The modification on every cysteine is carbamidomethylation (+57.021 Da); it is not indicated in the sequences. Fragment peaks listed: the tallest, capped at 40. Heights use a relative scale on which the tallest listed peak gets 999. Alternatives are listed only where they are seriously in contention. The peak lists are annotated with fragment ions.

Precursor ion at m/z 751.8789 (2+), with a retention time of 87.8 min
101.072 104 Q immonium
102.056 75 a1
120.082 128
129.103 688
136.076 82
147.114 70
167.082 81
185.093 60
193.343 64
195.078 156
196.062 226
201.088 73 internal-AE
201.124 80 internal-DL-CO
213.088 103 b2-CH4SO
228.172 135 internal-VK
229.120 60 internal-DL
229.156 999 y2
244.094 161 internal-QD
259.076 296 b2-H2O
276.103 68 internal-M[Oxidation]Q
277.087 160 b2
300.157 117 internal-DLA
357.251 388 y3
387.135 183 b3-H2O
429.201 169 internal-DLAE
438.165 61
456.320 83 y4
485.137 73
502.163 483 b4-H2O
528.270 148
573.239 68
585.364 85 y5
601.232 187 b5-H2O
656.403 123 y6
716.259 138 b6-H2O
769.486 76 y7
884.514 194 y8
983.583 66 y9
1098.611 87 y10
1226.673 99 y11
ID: EM[Oxidation]QDVDLAEVKPL
Chance of being right: 99%
PTMs: oxidation on M2
Elemental formula: C64H107N15O24S
Calculated mass: 1501.7334 Da
Matched intensity: 72%
Backbone bonds with an ion: 10 of 12
Species: Homo sapiens
Precursor neutral mass: 1501.743 Da
Order taken from the database: E1-M2, P12-L13

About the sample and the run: Sample source (organism): Homo sapiens. Conditions of this sample: material: saliva; clinical group: healthy; fraction: 2. MS/MS fragmentation: HCD.